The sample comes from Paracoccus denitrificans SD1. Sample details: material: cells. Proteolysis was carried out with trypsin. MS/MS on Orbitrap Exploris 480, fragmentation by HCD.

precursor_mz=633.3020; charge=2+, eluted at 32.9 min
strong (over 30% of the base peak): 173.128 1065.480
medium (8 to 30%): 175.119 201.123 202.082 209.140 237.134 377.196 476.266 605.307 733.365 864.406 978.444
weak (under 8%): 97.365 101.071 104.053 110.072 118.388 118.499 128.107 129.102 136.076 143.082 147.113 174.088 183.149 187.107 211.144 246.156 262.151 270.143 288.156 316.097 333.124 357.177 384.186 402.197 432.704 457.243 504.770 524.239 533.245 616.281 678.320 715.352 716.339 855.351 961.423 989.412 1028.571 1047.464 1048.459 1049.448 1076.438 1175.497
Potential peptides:
1. TVSNMQEVMAR (99%)
Mods: none; Elemental formula: C50H88N16O18S2; Calculated monoisotopic mass: 1264.5904 Da; Precursor mass error: -0.7 ppm; Intensity explained: 81%; Cleavages seen: 9 of 10; From protein: Glutamine--fructose-6-phosphate aminotransferase [isomerizing] (glmS, A1AZN7); Position in protein: 525-535; Species: Paracoccus denitrificans; Observed mass: 1264.589 Da
Peak annotations:
m/z 173.128: a2
m/z 1065.480: y9
m/z 201.123: b2
m/z 733.365: y6
m/z 605.307: y5
m/z 864.406: y7
m/z 978.444: y8
m/z 202.082: internal SN
m/z 377.196: y3
m/z 476.266: y4
m/z 175.119: y1
m/z 101.071: imm Q
m/z 1048.459: y9-NH3
m/z 246.156: y2
m/z 716.339: y6-NH3
m/z 288.156: b3
m/z 333.124: internal SNM
m/z 104.053: imm M
m/z 357.177: internal QEV
m/z 384.186: b4-H2O
m/z 402.197: b4
m/z 187.107: internal VS
m/z 715.352: y6-H2O
m/z 174.088: internal SN-CO
m/z 432.704: y7++
m/z 1047.464: y9-H2O
m/z 961.423: y8-NH3
m/z 524.239: y9-H2O++
m/z 270.143: b3-H2O